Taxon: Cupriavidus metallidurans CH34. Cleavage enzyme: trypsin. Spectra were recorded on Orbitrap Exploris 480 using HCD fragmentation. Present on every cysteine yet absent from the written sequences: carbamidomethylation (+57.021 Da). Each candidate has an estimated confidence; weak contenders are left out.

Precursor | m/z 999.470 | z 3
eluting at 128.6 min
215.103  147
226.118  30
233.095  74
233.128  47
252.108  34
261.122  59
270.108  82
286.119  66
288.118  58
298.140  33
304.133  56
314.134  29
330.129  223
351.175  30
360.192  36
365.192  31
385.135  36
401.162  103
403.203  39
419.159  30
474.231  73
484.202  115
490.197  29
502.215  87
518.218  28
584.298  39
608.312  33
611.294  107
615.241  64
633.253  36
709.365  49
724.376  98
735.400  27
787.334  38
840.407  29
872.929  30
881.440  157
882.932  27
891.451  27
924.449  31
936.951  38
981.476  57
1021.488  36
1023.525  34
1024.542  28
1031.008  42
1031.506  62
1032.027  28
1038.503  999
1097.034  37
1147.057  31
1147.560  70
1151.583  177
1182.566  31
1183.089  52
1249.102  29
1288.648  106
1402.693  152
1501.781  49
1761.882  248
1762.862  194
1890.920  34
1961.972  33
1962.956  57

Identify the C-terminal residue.
Arginine, symbol R.

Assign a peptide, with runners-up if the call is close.
DVDATMATMVAEPYVNHIPTMTGGVGYR
Conf.: 99%

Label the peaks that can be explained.
b2 215.103
internal TM 233.095
internal PY-CO 233.128
internal NH 252.108
internal PY 261.122
internal DAT-H2O 270.108
internal ATM-H2O 286.119
internal DAT 288.118
internal AEP 298.140
internal ATM 304.133
b3 330.129
internal VNH 351.175
internal PYV 360.192
internal NHI 365.192
b4 401.162
internal ATMV 403.203
internal DATM 419.159
internal PYVN 474.231
b5-H2O 484.202
b5 502.215
y6 608.312
internal PYVNH 611.294
b6-H2O 615.241
b6 633.253
y7 709.365
internal PYVNHI 724.376
b8-H2O 787.334
y8 840.407
y16-NH3 2+ 872.929
y16 2+ 881.440
y17-H2O 2+ 936.951
y18 2+ 981.476
y10-NH3 1021.488
y19 2+ 1031.008
y19 2+ M+1 1031.506
y10 1038.503
y21 2+ 1147.057
y21 2+ M+1 1147.560
y11 1151.583
y22 2+ 1182.566
y12 1288.648
y13 1402.693
y14 1501.781
y16 1761.882
y17 1890.920
y18 1961.972

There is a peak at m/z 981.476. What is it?
What appears at m/z 981.476 is y18 2+, namely the last 18 residues (AEPYVNHIPTMTGGVGYR), charge 2+.

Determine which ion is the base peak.
It is y10 at m/z 1038.503: the last 10 residues (PTMTGGVGYR), charge 1+.

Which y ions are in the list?
y6, y7, y8, y10, y11, y12, y13, y14, y16, y17, y18, y19, y21 and y22.